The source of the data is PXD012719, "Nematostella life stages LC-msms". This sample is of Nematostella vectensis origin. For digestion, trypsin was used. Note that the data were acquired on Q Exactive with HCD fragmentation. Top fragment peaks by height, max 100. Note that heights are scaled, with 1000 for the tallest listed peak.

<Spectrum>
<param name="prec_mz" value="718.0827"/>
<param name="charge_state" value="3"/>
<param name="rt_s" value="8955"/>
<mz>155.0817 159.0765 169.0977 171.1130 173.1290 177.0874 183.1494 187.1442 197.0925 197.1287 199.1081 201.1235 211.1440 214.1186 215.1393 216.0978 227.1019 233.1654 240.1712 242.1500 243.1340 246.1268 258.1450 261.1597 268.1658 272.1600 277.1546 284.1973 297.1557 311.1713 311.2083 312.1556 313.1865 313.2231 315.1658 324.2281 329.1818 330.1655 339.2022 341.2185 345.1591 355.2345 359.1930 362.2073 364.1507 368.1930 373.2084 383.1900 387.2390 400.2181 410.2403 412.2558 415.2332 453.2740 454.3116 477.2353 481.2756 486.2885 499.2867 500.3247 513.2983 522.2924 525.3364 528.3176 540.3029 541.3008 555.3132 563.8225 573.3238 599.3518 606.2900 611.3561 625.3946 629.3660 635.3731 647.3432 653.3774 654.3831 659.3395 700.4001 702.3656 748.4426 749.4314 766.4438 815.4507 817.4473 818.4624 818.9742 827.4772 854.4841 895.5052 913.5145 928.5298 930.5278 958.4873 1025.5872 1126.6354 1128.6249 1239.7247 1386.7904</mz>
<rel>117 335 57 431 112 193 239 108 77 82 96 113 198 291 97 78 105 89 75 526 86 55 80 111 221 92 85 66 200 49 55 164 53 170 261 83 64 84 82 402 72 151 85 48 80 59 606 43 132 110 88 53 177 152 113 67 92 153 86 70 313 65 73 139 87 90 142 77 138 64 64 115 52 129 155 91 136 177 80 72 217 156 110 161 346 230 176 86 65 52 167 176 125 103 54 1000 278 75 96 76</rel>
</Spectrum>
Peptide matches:
#1 VNTIAPGLFLTPLLESLPEK [secure, 99%]
Modified residues: none; Chemical formula: C101H166N22O29; Monoisotopic mass: 2151.2191 Da; Precursor error: +3.3 ppm; Share of listed intensity explained: 65%; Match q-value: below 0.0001; From protein: 3-hydroxyacyl-CoA dehydrogenase type-2 (NEMVEDRAFT_v1g163220, A7RVM2); Species: Nematostella vectensis
Marked peaks: {"155.0817": "int. PG", "169.0977": "int. AP", "171.1130": "int. GL", "173.1290": "int. SL-28", "183.1494": "int. PL-28", "187.1442": "int. TI-28", "197.0925": "b2-17", "197.1287": "int. TI-18", "199.1081": "int. TP", "201.1235": "int. SL", "211.1440": "int. PL", "214.1186": "b2", "215.1393": "int. TI", "216.0978": "int. NT", "227.1019": "int. PE", "233.1654": "int. LF-28", "243.1340": "int. LE", "258.1450": "y2-18", "261.1597": "int. LF", "268.1658": "int. PGL", "297.1557": "b3-18", "311.1713": "int. NTI-18", "312.1556": "int. LES-18", "315.1658": "b3", "324.2281": "int. PLL", "329.1818": "int. NTI", "330.1655": "int. LES", "339.2022": "int. IAPG", "362.2073": "int. FLT", "373.2084": "y3", "400.2181": "int. NTIA", "410.2403": "b4-18", "415.2332": "int. PGLF", "453.2740": "int. PLLE", "481.2756": "b5-18", "486.2885": "y4", "499.2867": "b5", "513.2983": "y9^2", "528.3176": "int. PGLFL", "540.3029": "int. PLLES", "555.3132": "y5-18", "563.8225": "y10^2", "573.3238": "y5", "611.3561": "y11-18^2", "629.3660": "int. PGLFLT", "702.3656": "y6", "748.4426": "b8-18", "766.4438": "b8", "815.4507": "y7", "827.4772": "y15^2", "854.4841": "y16-17^2", "895.5052": "b9-18", "913.5145": "b9", "928.5298": "y8", "1025.5872": "y9", "1126.6354": "y10", "1239.7247": "y11", "1386.7904": "y12"}